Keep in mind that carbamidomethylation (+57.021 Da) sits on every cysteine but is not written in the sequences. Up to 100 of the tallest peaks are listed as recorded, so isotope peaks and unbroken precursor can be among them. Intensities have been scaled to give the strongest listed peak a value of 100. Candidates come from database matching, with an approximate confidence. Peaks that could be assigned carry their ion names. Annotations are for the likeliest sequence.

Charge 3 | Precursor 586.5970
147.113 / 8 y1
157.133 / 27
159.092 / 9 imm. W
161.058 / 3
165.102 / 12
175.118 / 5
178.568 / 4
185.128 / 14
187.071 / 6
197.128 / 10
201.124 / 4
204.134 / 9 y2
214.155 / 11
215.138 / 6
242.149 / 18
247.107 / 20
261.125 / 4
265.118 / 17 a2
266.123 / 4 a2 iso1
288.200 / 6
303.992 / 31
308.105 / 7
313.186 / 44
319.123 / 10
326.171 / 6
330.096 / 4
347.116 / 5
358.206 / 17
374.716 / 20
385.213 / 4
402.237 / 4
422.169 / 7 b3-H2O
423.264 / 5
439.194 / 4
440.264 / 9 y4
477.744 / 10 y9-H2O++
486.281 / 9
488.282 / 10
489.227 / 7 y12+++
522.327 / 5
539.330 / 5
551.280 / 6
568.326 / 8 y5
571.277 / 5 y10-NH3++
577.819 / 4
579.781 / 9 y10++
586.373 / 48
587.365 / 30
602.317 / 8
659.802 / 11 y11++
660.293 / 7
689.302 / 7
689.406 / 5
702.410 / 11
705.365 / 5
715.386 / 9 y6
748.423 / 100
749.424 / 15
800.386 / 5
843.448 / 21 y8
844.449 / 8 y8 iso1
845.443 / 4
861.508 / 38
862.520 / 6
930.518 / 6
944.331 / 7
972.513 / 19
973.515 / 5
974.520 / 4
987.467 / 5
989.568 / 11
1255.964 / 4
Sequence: EYFCWEGAFQHVGK [confident, 99%]
Modifications: only the fixed ones
Matched intensity: 18%
Cleavages seen: 9 of 13
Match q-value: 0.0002
Measured neutral mass: 1756.769 Da

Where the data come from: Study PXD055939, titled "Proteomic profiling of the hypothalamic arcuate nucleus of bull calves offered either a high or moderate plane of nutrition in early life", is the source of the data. Derived from Bos taurus. Conditions of this sample: material: hypothalamic arcuate nucleus. The protease used was trypsin. Spectra were recorded on Q Exactive HF using HCD fragmentation.